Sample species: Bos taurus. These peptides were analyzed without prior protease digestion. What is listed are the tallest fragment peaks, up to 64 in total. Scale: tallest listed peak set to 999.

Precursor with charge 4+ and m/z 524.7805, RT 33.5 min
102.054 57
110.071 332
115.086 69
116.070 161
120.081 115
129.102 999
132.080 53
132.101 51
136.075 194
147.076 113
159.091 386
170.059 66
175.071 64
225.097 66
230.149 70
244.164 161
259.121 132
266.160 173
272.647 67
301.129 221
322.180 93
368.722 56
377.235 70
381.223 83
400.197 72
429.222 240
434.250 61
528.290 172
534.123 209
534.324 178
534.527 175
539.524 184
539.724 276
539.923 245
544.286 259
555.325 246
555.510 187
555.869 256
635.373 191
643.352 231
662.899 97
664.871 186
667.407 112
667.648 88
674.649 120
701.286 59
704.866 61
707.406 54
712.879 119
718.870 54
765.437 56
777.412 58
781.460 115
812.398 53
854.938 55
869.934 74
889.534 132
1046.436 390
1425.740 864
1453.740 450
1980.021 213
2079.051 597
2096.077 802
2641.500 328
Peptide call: KTKYFIKEGDGWVYHKP (firm, 99%)
PTMs: none | Formula: C101H146N24O25 | Monoisotopic mass: 2095.0891 Da | Precursor error: +1.8 ppm | Share of listed intensity explained: 41% | Backbone bonds with an ion: 8 of 16 | Neutral mass: 2095.093 Da
Interpreted peaks: 116.070 = y1 | 244.164 = y2 | 381.223 = y3 | 544.286 = y4 | 272.647 = y4^2 | 643.352 = y5 | 322.180 = y5^2 | 869.934 = y14^2 | 230.149 = b2 | 781.460 = b6 | 1453.740 = b12 | 1425.740 = a12 | 2096.077 = p | 400.197 = int VYH | 429.222 = int YHK | 528.290 = int VYHK | 102.054 = imm(E) | 110.071 = imm(H) | 120.081 = imm(F) | 136.075 = imm(Y) | 159.091 = imm(W)